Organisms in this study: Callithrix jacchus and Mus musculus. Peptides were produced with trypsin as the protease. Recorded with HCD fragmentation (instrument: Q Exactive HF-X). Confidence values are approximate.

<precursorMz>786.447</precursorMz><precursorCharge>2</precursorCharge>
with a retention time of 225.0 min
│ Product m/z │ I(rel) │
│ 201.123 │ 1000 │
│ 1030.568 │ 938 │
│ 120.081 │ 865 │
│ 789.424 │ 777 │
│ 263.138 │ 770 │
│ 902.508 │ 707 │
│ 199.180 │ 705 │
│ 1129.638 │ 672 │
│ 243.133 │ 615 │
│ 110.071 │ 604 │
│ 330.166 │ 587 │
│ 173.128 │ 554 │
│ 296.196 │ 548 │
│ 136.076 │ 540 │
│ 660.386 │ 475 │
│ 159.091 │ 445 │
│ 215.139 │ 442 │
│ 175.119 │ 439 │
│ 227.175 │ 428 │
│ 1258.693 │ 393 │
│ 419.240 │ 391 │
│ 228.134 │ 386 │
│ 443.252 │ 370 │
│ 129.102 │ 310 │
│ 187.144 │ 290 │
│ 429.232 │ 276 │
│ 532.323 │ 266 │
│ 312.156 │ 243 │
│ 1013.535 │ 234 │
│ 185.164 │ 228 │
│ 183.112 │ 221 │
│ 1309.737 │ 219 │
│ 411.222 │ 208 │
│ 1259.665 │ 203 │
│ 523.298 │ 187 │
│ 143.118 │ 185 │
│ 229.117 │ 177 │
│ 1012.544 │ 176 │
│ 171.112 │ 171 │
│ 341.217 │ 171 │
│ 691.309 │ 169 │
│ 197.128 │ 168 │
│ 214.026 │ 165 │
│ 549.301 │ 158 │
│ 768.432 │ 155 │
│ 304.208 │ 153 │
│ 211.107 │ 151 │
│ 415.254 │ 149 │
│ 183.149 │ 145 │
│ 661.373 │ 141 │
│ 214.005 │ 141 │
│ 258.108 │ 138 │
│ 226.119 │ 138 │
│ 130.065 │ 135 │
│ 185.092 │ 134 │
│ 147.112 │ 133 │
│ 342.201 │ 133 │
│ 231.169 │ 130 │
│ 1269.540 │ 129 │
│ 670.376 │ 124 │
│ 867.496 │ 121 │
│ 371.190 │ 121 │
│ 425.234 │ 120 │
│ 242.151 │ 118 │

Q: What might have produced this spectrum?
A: ISLEVQLEQLRPF - 99%

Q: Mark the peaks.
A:
263.14  y2 +PF
419.24  y3 +R
532.32  y4 +L
660.39  y5 +Q
789.42  y6 +E
902.51  y7 +L
1030.57  y8 +Q
1129.64  y9 +V
201.12  b2 +IS
443.25  b4 +LE
670.38  b6 +VQ
1309.74  b11
1013.54  y8-17
183.11  b2-18
296.20  b3-18
425.23  b4-18
173.13  a2
415.25  a4
211.11  internal EV-18
215.14  internal LE-28
228.13  internal VQ
229.12  internal EV
242.15  internal QL
243.13  internal LE
258.11  internal EQ
312.16  internal SLE-18
330.17  internal SLE
341.22  internal VQL
342.20  internal LEV
371.19  internal QLE
429.23  internal SLEV
120.08  immonium F

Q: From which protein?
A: RalBP1-associated Eps domain-containing protein 1 (Reps1, O54916, Mus musculus), residues 780 to 792 (not unique: other genes encoding it, 1).